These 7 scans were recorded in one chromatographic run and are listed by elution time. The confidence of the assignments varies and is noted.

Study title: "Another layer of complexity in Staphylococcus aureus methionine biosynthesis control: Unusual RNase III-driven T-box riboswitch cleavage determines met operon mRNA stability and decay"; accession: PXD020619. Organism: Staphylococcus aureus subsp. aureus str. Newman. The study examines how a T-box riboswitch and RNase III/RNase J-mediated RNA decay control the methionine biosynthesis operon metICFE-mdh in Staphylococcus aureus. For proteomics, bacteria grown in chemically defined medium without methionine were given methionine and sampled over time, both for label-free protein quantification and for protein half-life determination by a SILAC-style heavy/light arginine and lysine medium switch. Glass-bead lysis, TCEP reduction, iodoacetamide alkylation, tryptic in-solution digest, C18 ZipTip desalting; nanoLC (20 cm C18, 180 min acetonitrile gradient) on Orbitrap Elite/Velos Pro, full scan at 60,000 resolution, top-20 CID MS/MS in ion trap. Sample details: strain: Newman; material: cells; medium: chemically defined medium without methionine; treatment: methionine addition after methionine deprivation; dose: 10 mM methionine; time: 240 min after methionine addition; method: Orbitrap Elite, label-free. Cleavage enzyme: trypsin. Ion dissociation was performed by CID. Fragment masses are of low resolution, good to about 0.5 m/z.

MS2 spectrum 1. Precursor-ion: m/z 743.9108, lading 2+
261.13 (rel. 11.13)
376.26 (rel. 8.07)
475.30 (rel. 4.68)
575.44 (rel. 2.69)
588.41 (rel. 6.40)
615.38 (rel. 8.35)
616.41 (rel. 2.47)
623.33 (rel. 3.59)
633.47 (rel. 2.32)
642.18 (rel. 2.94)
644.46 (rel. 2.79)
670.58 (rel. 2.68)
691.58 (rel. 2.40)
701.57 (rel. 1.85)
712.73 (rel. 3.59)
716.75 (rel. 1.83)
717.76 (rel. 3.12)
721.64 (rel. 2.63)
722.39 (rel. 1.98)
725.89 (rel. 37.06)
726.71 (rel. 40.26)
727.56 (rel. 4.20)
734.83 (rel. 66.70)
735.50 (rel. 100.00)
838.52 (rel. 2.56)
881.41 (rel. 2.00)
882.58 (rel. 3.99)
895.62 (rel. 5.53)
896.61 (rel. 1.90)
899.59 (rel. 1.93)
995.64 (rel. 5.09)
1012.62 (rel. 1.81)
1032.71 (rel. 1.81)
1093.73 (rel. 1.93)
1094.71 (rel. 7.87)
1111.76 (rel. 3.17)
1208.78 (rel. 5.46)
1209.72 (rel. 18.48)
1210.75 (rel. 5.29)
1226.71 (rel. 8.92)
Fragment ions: no assignments
Assignment: none found
Neutral mass: 1485.807 Da

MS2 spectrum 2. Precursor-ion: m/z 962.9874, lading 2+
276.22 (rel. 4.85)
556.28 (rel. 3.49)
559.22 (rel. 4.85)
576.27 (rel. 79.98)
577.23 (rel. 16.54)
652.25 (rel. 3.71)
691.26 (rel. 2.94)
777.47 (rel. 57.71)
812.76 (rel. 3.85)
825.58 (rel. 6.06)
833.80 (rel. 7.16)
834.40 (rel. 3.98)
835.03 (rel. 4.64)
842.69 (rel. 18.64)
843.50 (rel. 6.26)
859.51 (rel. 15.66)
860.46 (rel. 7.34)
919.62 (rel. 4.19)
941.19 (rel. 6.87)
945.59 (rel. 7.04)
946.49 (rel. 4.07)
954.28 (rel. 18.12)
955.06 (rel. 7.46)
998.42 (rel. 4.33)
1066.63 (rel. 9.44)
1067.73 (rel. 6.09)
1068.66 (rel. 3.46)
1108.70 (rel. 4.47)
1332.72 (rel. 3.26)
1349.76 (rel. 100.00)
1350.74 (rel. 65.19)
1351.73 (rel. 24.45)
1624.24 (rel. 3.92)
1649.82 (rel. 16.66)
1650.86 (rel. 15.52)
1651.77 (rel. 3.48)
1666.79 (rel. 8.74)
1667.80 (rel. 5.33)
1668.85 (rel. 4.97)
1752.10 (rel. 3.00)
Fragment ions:
y2 276.22
y5 576.27
y6 691.26
y8 859.51
y15^2+ 842.69
b9 1066.63
b12 1349.76
b15 1649.82
b15^2+ 825.58
y5-NH3 559.22
y9-NH3 998.42
y15-NH3 1666.79
b12-NH3 1332.72
precursor-H2O^2+ 954.28
y5 M+1 577.23
y8 M+1 860.46
b9 M+1 1067.73
b12 M+1 1350.74
b15 M+1 1650.86
y15-NH3 M+1 1667.80
Assignment: (cam)-AIPNMNVIRPADGNETR (prob. 35%)
Neutral mass: 1923.960 Da

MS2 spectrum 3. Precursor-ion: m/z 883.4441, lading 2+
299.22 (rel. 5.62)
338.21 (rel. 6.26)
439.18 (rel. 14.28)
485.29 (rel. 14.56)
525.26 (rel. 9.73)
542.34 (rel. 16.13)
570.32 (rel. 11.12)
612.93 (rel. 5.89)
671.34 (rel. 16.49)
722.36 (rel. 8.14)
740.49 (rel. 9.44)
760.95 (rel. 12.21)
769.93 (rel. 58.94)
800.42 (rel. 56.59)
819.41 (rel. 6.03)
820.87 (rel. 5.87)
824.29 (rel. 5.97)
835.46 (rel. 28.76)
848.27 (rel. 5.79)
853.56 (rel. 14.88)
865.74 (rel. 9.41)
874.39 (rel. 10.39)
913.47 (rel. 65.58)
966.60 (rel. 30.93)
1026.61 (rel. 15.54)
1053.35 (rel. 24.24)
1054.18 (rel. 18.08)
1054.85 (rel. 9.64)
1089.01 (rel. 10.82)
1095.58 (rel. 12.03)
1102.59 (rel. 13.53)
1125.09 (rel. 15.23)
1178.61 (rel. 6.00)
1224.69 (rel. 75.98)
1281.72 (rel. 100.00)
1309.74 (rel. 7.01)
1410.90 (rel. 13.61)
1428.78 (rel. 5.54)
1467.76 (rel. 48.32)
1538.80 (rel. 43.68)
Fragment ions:
y3 439.18
y4 570.32
y5 671.34
y6 800.42
y7 913.47
y8 1026.61
y10 1224.69
y10^2+ 612.93
y11 1281.72
y13 1467.76
y14 1538.80
y14^2+ 769.93
y15^2+ 819.41
b3 299.22
b5 485.29
b6 542.34
b8 740.49
b9 853.56
b10 966.60
b11 1095.58
b14 1428.78
y14-H2O^2+ 760.95
b6-NH3 525.26
b8-H2O 722.36
b9-H2O 835.46
b12-H2O 1178.61
b13-H2O 1309.74
y12 or b14-H2O 1410.90
precursor-H2O^2+ 874.39
Assignment: (cam)-AVAGEGPTLIETMTYR (prob. 65%)
Neutral mass: 1764.874 Da

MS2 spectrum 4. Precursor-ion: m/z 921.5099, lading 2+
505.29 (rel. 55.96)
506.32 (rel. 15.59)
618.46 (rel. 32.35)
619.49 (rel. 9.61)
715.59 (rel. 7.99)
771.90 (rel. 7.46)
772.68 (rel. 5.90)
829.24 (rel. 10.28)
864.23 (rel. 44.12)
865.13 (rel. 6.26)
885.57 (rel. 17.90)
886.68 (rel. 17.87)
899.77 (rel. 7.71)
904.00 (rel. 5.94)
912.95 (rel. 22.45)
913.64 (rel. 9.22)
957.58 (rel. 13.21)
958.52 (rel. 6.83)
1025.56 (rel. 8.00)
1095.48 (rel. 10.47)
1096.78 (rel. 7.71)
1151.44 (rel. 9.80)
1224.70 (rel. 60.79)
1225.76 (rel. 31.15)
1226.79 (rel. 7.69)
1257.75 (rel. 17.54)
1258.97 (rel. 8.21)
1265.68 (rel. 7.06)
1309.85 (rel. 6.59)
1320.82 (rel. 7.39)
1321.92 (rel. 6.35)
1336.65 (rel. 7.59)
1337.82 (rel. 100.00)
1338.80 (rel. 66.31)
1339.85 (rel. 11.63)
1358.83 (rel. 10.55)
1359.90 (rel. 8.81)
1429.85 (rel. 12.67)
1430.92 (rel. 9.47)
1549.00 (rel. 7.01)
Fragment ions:
y4 505.29
y5 618.46
y8 957.58
y11 1257.75
y12 1358.83
y13 1429.85
y13^2+ 715.59
y14^2+ 771.90
y16^2+ 864.23
b9 885.57
b12 1224.70
b13 1337.82
b15 1549.00
y9-NH3 1096.78
b13-NH3 1320.82
a13 1309.85
y4 M+1 506.32
y5 M+1 619.49
y8 M+1 958.52
b12 M+1 1225.76
b13-NH3 M+1 1321.92
b13 M+1 1338.80
y12 M+1 1359.90
y13 M+1 1430.92
Assignment: N(deam)AIIATGSRPIEIPNFK (prob. 95%)
Precursor mass error: +0.3 ppm
Explained intensity: 78%
Cleavages seen: 9 of 16
Neutral mass: 1841.005 Da

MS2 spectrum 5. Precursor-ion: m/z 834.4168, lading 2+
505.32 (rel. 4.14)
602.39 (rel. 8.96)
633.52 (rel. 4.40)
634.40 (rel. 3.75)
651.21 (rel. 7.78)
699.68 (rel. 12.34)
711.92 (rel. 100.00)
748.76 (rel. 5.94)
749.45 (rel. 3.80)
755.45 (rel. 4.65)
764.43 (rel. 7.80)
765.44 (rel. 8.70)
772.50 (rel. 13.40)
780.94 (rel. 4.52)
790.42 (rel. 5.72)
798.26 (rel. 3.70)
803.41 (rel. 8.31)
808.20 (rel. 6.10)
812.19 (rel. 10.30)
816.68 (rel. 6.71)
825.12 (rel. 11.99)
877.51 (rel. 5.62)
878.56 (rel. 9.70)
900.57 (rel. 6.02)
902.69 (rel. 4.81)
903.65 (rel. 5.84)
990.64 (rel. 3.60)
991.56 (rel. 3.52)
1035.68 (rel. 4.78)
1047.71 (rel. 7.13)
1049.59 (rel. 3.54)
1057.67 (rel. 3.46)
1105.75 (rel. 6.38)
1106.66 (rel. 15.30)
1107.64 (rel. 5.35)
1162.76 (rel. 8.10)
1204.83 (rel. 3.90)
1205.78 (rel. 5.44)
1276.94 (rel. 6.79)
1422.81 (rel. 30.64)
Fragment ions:
y6 602.39
y8 772.50
y9 900.57
y10 1047.71
y11 1162.76
y13 1422.81
y13^2+ 711.92
b7-H2O 878.56
b9-NH3 1049.59
b10-NH3 1106.66
precursor-H2O^2+ 825.12
b10-NH3 M+1 1107.64
Assignment: (cam)-TSPYDFQGLGVEGLK (prob. 70%)
Neutral mass: 1666.819 Da

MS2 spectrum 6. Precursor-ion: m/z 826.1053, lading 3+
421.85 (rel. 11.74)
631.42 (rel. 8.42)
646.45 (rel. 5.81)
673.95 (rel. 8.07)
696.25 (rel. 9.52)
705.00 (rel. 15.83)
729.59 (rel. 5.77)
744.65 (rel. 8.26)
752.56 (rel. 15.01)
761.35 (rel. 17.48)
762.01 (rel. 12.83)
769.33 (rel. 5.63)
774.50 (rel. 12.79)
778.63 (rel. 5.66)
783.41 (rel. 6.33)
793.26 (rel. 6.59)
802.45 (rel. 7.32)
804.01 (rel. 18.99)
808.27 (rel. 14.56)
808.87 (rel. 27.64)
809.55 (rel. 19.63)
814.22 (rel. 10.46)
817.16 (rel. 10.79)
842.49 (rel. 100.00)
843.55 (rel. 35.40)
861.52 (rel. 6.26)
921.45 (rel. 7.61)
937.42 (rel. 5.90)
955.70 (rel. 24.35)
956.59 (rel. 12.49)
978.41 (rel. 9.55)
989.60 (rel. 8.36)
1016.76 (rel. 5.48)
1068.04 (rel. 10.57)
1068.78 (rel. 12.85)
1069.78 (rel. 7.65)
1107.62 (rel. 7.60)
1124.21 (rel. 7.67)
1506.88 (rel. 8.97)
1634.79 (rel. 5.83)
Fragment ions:
y6 646.45
y8 842.49
y8^2+ 421.85
y9 955.70
y10 1068.78
y15^2+ 778.63
b7 774.50
b8 921.45
b10 1107.62
b13^2+ 705.00
b14^2+ 761.35
b15 1634.79
b12-H2O^2+ 631.42
b14-H2O^2+ 752.56
y8 M+1 843.55
y9 M+1 956.59
y10 M+1 1069.78
Assignment: KIGM(ox)TQVFGEN(deam)GELIPVTVVEAK (prob. 85%)
Precursor mass error: +0.4 ppm
Explained intensity: 57%
Cleavages seen: 7 of 22
Protein: Large ribosomal subunit protein uL3 (rplC, A6QJ92)
Protein positions: 9-31
Neutral mass: 2475.294 Da

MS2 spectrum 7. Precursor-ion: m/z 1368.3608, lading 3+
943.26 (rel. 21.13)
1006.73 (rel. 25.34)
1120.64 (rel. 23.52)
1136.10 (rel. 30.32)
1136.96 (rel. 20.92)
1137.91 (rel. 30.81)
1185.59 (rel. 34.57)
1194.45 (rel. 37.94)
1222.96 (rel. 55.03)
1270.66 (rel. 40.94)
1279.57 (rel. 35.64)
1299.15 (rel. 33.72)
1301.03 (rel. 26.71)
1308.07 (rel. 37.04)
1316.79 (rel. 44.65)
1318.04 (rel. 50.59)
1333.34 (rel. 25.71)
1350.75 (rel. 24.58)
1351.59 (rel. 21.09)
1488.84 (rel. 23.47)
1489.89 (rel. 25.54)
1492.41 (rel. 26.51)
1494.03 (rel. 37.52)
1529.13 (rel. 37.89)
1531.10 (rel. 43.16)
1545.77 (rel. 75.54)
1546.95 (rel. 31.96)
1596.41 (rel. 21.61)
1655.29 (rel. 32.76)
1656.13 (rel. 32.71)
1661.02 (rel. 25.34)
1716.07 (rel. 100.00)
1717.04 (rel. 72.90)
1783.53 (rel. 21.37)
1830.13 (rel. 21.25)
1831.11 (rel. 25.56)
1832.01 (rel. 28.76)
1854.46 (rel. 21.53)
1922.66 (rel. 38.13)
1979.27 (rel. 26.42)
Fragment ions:
y9 1006.73
y10 1120.64
y12 1316.79
y14 1488.84
y15 1545.77
y17 1716.07
b12 1301.03
b14 1531.10
b17 1830.13
b25^2+ 1279.57
b26^2+ 1308.07
y39-H2O^3+ 1333.34
y14 M+1 1489.89
y15 M+1 1546.95
b17 M+1 1831.11
Assignment: SGTLTYEAVHQLTEEGIGQTTAVGIGGDPVNGTNFIDVLK selected as M+1 (prob. 45%); SGTLTYEAVHQ(deam)LTEEGIGQTTAVGIGGDPVNGTNFIDVLK (prob. 25%); SGTLTYEAVHQLTEEGIGQ(deam)TTAVGIGGDPVNGTNFIDVLK (prob. 10%)
Neutral mass: 4102.061 Da (M+1 peak)